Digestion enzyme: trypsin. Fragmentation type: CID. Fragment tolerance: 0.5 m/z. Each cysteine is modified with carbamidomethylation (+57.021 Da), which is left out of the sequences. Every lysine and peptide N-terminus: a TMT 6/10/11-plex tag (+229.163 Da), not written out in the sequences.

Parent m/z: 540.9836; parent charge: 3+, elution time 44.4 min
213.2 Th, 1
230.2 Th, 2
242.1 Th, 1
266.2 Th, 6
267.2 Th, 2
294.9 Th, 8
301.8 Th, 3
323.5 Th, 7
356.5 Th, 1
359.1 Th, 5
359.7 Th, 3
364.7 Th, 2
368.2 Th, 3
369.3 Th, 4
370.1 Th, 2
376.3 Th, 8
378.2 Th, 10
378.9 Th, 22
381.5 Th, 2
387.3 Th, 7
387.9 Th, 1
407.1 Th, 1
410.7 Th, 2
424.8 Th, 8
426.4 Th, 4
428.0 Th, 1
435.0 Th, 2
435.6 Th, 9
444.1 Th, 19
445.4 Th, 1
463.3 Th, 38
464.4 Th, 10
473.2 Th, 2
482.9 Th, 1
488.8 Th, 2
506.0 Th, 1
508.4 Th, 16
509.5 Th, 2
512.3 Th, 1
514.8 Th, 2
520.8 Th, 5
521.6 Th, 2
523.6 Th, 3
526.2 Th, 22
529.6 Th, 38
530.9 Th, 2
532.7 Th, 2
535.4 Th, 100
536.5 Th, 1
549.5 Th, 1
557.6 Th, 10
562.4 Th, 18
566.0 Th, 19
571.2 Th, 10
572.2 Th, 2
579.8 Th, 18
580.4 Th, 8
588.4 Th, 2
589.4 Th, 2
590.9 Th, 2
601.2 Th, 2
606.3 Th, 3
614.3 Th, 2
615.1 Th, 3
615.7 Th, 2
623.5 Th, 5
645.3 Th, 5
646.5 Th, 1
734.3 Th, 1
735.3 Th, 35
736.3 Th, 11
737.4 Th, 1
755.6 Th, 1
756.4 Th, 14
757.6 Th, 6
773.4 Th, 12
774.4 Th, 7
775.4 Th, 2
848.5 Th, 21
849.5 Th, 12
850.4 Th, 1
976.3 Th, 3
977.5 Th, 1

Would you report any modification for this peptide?
Yes. On the peptide: dehydration on T7.

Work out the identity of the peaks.
535.4 is parent-H2O 3+, 463.3 is y2, 735.3 is b4, 848.5 is b5, 444.1 is y6 2+, 579.8 is b8 2+, 562.4 is y3, 508.4 is y7 2+, 756.4 is y5-NH3, 849.5 is b5 isotope, 773.4 is y5, 736.3 is b4 isotope, 464.4 is y2 isotope, 376.3 is y1, 424.8 is b5 2+, 387.3 is y5 2+, 774.4 is y5 isotope, 757.6 is y5-NH3 isotope, 606.3 is b3

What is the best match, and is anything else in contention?
#1 FQTEIQT[Dehydrated]VSK: very likely, 90%

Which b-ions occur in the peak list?
b3, b4, b5 and b8.

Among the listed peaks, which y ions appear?
y1, y2, y3, y5, y6 and y7.

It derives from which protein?
Aspartate--tRNA ligase, cytoplasmic (Dars1, Q922B2, Mus musculus), residues 321 to 330.